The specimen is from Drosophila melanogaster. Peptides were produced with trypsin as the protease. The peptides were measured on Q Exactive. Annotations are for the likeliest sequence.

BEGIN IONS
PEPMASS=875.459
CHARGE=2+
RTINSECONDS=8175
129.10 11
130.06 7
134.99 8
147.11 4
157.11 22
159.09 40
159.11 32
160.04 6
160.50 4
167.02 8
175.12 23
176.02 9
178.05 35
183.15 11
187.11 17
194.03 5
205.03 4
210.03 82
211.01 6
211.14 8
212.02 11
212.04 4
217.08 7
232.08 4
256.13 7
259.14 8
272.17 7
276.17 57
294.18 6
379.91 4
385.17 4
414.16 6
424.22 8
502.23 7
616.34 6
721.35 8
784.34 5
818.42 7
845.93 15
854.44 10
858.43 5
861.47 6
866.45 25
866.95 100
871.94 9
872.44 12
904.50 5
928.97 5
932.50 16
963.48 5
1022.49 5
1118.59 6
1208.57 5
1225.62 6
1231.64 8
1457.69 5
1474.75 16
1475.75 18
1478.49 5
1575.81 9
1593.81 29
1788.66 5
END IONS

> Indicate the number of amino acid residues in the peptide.
Number of residues: 14.

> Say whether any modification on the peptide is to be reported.
The answer is no.

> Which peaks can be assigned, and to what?
175.12 y1 +R
276.17 y2 +T
818.42 y6
1225.62 y9 +YML
1593.81 y13
932.50 b8
1118.59 b9 +W
1231.64 b10 +L
616.34 b10++
1474.75 b12 +NE
1575.81 b13 +T
157.11 y1-H2O
259.14 y2-NH3
502.23 y4-NH3
1208.57 y9-NH3
866.45 precursor-H2O++
866.95 precursor-NH3++
183.15 internal PL-CO
211.14 internal PL
159.09 immonium W
1475.75 b12 13C

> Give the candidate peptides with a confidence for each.
RPLSAYMLWLNETR
Conf.: 99%